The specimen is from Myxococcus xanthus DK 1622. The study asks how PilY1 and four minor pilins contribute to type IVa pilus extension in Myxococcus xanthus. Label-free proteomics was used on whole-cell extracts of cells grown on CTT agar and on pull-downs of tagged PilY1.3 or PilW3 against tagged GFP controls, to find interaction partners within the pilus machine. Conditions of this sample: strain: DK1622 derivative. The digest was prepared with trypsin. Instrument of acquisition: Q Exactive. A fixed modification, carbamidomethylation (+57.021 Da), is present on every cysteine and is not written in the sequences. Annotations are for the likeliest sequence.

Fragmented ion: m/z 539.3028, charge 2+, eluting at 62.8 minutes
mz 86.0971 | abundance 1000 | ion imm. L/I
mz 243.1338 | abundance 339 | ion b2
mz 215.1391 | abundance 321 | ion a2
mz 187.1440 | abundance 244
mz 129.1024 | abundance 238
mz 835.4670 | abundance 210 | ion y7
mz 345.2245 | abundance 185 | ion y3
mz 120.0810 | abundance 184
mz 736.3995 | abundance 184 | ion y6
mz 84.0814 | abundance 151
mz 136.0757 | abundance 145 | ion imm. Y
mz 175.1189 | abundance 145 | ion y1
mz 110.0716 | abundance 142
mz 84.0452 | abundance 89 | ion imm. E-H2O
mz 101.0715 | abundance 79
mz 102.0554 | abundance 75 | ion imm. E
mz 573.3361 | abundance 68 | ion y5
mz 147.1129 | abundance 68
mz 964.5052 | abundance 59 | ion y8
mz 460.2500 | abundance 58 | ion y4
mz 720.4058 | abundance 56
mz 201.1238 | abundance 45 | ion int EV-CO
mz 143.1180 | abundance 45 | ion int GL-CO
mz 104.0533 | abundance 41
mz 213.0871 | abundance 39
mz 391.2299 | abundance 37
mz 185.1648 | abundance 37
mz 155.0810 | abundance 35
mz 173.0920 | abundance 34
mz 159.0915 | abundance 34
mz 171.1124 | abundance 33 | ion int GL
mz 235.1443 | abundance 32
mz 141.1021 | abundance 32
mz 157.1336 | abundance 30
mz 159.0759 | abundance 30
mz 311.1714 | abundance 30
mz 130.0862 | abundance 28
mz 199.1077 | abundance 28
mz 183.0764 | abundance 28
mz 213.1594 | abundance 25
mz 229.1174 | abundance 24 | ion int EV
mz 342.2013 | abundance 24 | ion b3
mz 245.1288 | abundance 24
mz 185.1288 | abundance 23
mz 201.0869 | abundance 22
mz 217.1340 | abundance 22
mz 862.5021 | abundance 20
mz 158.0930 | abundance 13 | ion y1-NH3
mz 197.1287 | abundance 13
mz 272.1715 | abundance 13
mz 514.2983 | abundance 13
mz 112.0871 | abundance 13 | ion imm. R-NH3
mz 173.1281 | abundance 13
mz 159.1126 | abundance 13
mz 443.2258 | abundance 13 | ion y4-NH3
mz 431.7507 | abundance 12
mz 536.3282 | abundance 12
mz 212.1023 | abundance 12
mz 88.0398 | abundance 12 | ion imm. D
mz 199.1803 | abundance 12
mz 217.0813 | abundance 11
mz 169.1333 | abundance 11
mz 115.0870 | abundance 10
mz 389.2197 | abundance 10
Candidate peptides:
1. IEVYLDGLR: 0.99
PTMs: none | Elemental formula: C49H80N12O15 | Share of listed intensity explained: 61% | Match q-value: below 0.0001 | Species: Myxococcus xanthus | Observed mass: 1076.591 Da | Residues whose order the peaks leave open: G7-L8